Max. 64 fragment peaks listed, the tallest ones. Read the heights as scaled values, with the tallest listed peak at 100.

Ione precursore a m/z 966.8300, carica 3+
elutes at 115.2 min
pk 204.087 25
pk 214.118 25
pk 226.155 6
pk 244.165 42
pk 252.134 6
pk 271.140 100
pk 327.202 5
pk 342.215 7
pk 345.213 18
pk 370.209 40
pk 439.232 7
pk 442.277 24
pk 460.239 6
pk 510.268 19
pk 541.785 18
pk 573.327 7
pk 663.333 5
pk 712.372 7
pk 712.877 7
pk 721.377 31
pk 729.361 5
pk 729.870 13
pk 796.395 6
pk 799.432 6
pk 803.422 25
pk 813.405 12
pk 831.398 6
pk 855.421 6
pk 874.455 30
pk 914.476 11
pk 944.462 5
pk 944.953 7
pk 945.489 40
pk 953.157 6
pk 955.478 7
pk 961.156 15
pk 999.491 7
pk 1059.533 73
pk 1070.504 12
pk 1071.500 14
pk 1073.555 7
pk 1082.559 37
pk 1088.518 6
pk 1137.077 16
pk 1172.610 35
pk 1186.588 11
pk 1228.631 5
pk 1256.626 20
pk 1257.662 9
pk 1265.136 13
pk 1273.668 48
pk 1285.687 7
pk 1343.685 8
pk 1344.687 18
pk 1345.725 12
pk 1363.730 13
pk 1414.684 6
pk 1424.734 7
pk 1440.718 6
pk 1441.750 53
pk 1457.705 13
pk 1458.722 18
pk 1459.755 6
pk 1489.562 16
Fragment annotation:
244.17: y2 +PK
345.21: y3 +T
460.24: y4 +D
573.33: y5 +L
803.42: y7 +TE
874.46: y8 +A
945.49: y9 +A
1059.53: y10 +N
1172.61: y11 +I
1273.67: y12 +T
1344.69: y13 +A
1441.75: y14 +P
721.38: y14++
1265.14: y24++
214.12: b2 +(carb)-GI
271.14: b3 +G
370.21: b4 +V
999.49: b10
1256.63: b12 +KE
1343.69: b13 +S
1457.71: b14 +N
729.36: b14++
813.41: b16++ +PA
226.16: y2-H2O
327.20: y3-H2O
1424.73: y14-NH3
712.37: y14-H2O++
712.88: y14-NH3++
439.23: b5-H2O
510.27: b6-H2O
663.33: b13-H2O++
1440.72: b14-NH3
855.42: b17-NH3++
342.22: a4
961.16: precursor-NH3+++
Sequence: (carb)-GIGVSAVKEDKESNPATINAATELDTPK (99%)
Elemental formula: C122H204N34O47
Calculated mass: 2897.4618 Da
Precursor error: +2.2 ppm
Protein match: Tenascin (TNC, P24821)
Measured neutral mass: 2897.468 Da
Residues the ladder does not order: G1-I2, S5-D10, K11-E12, T22-E23, P27-K28

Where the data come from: The analysed material came from Homo sapiens. Recorded for this sample: material: saphenous vein tissue; clinical group: normal saphenous vein; extract: 4 M guanidine hydrochloride extract. The spectra were recorded with HCD fragmentation.